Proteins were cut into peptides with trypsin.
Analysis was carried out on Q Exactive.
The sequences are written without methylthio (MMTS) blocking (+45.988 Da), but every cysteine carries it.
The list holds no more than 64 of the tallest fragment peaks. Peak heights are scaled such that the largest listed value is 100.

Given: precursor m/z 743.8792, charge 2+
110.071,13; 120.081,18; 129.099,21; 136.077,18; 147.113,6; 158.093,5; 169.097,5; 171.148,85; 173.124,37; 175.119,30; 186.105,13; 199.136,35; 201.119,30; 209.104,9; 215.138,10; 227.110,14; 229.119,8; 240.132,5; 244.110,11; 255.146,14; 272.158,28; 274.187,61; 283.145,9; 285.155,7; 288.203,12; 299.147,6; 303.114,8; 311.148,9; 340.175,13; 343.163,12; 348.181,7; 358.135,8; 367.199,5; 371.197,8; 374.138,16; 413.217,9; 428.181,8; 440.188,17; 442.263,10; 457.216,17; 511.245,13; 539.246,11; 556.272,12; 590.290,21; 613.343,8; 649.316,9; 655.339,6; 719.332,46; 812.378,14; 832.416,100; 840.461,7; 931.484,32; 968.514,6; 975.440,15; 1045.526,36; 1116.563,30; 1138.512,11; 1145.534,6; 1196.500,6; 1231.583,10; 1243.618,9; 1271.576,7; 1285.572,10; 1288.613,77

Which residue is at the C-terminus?
Arginine (R)

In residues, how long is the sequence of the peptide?
Number of residues: 14.

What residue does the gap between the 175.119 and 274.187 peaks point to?
A residue mass of 99.068, that of valine (V), matches the observed gap of 99.068.

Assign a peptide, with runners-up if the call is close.
VVGDANVIENSDVR (confident)

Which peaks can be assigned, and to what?
ion	m/z
y1-NH3	158.093
a2	171.148
y1	175.119
y2	274.187
int(ANV)	285.155
int(VGDA)	343.163
int(GDAN)	358.135
b6-NH3	539.246
b6	556.272
y5	590.290
b7	655.339
y6	719.332
y7	832.416
y8	931.484
y9	1045.526
y10	1116.563
y11	1231.583
y12-NH3	1271.576
y12	1288.613